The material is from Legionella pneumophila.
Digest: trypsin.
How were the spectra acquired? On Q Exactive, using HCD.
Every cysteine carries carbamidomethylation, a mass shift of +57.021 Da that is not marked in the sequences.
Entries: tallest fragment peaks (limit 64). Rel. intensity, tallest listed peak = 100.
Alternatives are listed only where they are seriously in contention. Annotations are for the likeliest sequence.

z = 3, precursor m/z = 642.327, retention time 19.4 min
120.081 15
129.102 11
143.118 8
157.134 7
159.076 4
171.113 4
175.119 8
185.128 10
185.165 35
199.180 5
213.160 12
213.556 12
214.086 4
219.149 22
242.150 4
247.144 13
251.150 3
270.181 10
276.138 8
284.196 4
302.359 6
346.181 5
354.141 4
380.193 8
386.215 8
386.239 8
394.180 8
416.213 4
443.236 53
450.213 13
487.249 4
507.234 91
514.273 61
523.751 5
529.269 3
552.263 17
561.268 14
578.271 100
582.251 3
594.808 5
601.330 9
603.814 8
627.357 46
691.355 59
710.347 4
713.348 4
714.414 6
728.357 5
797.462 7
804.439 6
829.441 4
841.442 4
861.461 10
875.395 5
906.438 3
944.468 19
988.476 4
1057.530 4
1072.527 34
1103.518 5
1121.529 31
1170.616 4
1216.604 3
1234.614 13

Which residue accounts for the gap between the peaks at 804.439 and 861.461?
The distance between the peaks is 57.022, which fits the residue mass of glycine (G), 57.021.

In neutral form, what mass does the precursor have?
In daltons, 1923.959, from (m/z − 1.00728) × 3.

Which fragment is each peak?
175.12 -> y1 +R, 450.21 -> y4 +GAM[Oxidation], 507.23 -> y5 +G, 578.27 -> y6 +A, 691.36 -> y7 +I, 346.18 -> y7²⁺, 804.44 -> y8 +I, 861.46 -> y9 +G, 247.14 -> b2 +VF, 394.18 -> b3 +M[Oxidation], 906.44 -> b8, 1121.53 -> b11 +GTG, 561.27 -> b11²⁺, 1234.61 -> b12 +I, 386.22 -> y4-CH4SO, 443.24 -> y5-CH4SO, 514.27 -> y6-CH4SO, 627.36 -> y7-CH4SO, 797.46 -> y9-CH4SO, 380.19 -> b7-H2O²⁺, 523.75 -> b10-H2O²⁺, 1057.53 -> b11-CH4SO, 1103.52 -> b11-H2O, 552.26 -> b11-H2O²⁺, 1170.62 -> b12-CH4SO, 1216.60 -> b12-H2O, 219.15 -> a2, 143.12 -> int. GI-CO, 157.13 -> int. IA-CO, 159.08 -> int. AS, 171.11 -> int. GI, 185.13 -> int. IA, 242.15 -> int. IAG, 276.14 -> int. M[Oxidation]K, 284.20 -> int. GII, 120.08 -> immonium F

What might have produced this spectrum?
VFM[Oxidation]KPASEGTGIIAGGAM[Oxidation]R, 0.99

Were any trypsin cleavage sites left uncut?
There are none.

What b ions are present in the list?
b2, b3, b8, b11 and b12.

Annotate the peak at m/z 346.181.
The m/z 346.181 peak is y7²⁺, meaning the last 7 residues (IAGGAMR), charge 2+.